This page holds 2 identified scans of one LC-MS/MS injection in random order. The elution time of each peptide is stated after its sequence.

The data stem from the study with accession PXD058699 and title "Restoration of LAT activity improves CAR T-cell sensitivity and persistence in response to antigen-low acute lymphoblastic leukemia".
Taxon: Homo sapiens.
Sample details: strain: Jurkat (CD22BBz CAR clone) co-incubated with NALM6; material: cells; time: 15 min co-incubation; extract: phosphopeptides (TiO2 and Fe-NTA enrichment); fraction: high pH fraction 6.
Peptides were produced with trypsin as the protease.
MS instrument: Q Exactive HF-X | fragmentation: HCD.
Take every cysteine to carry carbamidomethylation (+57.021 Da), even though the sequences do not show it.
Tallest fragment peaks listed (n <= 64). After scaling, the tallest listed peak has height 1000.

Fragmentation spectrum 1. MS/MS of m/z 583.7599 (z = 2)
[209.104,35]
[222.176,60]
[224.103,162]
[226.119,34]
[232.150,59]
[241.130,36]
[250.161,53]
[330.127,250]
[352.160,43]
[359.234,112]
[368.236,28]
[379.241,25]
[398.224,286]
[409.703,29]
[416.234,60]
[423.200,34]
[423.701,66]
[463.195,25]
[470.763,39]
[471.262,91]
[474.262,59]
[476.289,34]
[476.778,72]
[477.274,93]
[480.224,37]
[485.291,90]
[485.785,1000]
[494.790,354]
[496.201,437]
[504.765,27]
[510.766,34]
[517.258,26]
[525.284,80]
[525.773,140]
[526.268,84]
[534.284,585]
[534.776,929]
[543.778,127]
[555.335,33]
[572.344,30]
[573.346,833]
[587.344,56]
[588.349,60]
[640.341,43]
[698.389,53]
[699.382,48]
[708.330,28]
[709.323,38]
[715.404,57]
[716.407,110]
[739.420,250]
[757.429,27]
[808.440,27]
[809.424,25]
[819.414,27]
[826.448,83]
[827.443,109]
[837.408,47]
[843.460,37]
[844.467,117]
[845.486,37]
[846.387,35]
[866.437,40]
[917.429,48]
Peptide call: R(+6)S(ph)PS(ph)PPPTR(+6)
Chance of being right: 98%
Other contenders: none
Identified fragments: 232.150 [b2-H3PO4] | 330.127 [b2] | 379.241 [y3] | 476.289 [y4] | 496.201 [b4-H3PO4] | 534.776 [precursor-H3PO4(2+)] | 555.335 [y5-H2O] | 573.346 [y5] | 739.420 [y7-H3PO4]
Recorded at 0.5 min

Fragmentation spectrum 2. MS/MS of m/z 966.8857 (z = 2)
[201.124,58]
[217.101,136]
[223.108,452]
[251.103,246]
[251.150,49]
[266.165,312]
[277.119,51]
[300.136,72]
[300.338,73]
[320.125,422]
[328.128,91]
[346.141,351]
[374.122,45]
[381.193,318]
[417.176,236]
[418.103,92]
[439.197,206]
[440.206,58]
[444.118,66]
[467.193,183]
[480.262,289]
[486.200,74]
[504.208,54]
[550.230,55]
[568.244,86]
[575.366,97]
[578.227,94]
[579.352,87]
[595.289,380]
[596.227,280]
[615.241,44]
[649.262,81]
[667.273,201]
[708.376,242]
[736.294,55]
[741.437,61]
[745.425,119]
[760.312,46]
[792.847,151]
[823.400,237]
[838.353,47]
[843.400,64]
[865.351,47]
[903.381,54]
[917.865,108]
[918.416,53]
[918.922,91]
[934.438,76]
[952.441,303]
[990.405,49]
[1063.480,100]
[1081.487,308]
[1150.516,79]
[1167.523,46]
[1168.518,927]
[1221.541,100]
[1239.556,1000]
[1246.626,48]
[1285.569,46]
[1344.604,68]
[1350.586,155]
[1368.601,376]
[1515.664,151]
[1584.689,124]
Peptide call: SYS(ph)FEASEEDLDVDDK(+4)
Chance of being right: 99%
Other contenders: none
Identified fragments: 223.108 [a2] | 251.103 [b2] | 266.165 [y2] | 277.119 [FE internal] | 320.125 [b3-H3PO4] | 374.122 [EED internal] | 381.193 [y3] | 418.103 [b3] | 444.118 [S(ph)FE internal] | 467.193 [b4-H3PO4] | 480.262 [y4] | 595.289 [y5] | 667.273 [b6-H3PO4] | 708.376 [y6] | 792.847 [y14-H3PO4(2+)] | 823.400 [y7] | 934.438 [y8-H2O] | 952.441 [y8] | 1063.480 [y9-H2O] | 1081.487 [y9] | 1150.516 [y10-H2O] | 1168.518 [y10] | 1221.541 [y11-H2O] | 1239.556 [y11] | 1350.586 [y12-H2O] | 1368.601 [y12] | 1515.664 [y13] | 1584.689 [y14-H3PO4]
Recorded at 83.3 min